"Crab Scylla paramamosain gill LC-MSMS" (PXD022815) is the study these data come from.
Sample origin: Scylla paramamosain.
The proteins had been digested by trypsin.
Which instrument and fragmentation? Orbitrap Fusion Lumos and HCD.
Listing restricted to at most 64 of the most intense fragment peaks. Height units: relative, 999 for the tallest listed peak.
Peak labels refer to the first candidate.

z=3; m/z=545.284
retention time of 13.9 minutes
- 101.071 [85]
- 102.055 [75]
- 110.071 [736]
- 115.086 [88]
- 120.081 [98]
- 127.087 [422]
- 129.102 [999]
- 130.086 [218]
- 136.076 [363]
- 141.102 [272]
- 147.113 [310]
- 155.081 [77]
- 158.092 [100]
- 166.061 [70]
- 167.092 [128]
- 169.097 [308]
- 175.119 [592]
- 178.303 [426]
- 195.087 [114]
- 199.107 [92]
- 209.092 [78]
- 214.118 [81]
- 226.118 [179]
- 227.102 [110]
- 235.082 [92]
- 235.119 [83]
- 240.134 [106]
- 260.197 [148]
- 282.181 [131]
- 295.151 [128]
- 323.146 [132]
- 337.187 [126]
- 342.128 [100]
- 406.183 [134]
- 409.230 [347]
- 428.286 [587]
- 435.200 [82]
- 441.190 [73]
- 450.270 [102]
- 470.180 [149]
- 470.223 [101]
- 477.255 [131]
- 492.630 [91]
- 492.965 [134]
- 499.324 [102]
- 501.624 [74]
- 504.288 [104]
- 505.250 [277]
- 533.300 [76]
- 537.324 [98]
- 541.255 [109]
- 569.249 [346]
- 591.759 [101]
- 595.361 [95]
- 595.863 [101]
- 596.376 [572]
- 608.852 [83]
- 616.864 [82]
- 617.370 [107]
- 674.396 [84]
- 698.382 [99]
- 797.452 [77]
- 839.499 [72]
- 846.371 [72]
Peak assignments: 101.071 is a2, 102.055 is E immonium, 110.071 is H immonium, 129.102 is y1-H2O, 130.086 is y1-NH3, 147.113 is y1, 158.092 is a3, 240.134 is int(APA), 260.197 is y2, 282.181 is int(PAL), 295.151 is a4, 323.146 is b4, 337.187 is int(PAPA), 342.128 is int(PED), 406.183 is b5-CH4SO, 428.286 is y4, 441.190 is int(GHM[Oxidation]V), 450.270 is int(PAPAL), 470.180 is b5, 470.223 is int(PEDK), 499.324 is y5, 505.250 is b6-CH4SO, 533.300 is y10^2, 541.255 is a6, 569.249 is b6, 596.376 is y6, 839.499 is y8, 846.371 is b9-CH4SO
Match: GAGHM[Oxidation]VPEDKPAPALK
Confidence in the match: near certain
Mods: oxidation on M5
Formula: C71H116N20O22S
Calculated monoisotopic mass: 1632.8294 Da
Neutral mass: 1632.830 Da
Order taken from the database: G1-H4, P7-E8, D9-K10, P13-A14